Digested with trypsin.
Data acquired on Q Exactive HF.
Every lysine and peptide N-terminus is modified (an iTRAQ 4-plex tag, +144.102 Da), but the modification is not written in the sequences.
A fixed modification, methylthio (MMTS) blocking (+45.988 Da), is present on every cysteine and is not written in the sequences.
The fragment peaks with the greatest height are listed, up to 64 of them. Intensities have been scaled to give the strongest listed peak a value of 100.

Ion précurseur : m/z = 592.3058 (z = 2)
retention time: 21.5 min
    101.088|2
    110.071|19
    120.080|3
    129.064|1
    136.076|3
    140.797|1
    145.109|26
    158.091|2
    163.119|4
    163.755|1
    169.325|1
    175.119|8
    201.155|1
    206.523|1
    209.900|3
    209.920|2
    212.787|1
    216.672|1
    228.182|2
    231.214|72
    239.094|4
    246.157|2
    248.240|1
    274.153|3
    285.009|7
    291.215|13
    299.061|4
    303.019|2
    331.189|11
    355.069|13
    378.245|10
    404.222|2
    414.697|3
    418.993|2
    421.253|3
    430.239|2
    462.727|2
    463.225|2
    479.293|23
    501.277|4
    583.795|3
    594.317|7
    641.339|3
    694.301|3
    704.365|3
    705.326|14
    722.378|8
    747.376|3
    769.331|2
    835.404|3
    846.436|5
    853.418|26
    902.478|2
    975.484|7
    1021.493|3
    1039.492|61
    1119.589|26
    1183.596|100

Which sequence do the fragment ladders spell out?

The precursor's neutral mass is 1182.597 Da, given m/z 592.3058 and charge 2+.

y series (read from the C-terminus; start 19.018, water plus a proton):
y1 291.215: +272.197 = K(+144.10)
y2 378.245: +87.030 = S
y3 479.293: +101.048 = T
y4 594.317: +115.024 = D
y5 722.378: +128.061 = Q
y6 853.418: +131.040 = M
Delta (MH+ - last y): 330.19 = W with the terminal +144.10

From a start of one proton (1.007), the b ions read from the N-terminal end:
b1 331.189: +330.182 = W with the terminal +144.10
b? 705.326: +374.137 = a gap, not read here
Going from the last b ion to the whole peptide (MH+ minus water): 460.27 = a gap, not read here

WMQDTSK, calculated mass 1182.595 Da, is the peptide that was matched.

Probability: 0.99
What each peak is:
intact tag 145.109
y1 291.215
b1 331.189
y2 378.245
y3 479.293
precursor-NH3++ 583.795
y4 594.317
y5-H2O 704.365
b4 705.326
y5 722.378
y6-H2O 835.404
y6 853.418
precursor 1183.596